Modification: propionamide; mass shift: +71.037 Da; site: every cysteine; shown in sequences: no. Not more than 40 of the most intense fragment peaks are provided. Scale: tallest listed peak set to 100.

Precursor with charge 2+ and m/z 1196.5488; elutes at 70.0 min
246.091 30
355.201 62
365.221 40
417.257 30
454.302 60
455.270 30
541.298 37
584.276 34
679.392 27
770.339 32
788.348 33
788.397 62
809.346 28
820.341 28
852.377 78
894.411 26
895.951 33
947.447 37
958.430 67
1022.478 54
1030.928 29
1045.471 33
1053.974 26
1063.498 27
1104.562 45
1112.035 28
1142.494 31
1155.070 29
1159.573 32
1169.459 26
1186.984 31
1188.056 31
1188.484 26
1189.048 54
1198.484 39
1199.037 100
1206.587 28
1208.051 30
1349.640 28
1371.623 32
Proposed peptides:
  APVSVSCGGESPLDGICLSESDK (confidence 90%)
Chemical formula: C98H162N26O39S2
Error: -4.3 ppm
Matched intensity: 30%
Bond coverage: 7 of 22
Source protein: Transforming acidic coiled-coil-containing protein 1 (TACC1, O75410)
Position in protein: 581-603
Neutral mass: 2391.083 Da
Residues whose order the peaks leave open: A1-S4, V5-S6, C7-E10, L13-D14, G15-I16, C17-K23
Fragment ions:
* 852.377 = y7
* 1022.478 = y9
* 355.201 = b4
* 541.298 = b6
* 958.430 = b10
* 1045.471 = b11
* 1142.494 = b12
* 947.447 = y8-H2O
* 1053.974 = y20-H2O^2
* 1188.056 = prec-NH3^2

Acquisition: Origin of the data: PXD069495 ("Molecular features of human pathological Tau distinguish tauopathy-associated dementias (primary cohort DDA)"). This sample is of Homo sapiens origin. The sample: material: cerebral cortex; clinical group: Alzheimer disease; extract: sarkosyl-insoluble fraction. Protease for the digest: trypsin. Instrument = timsTOF Pro.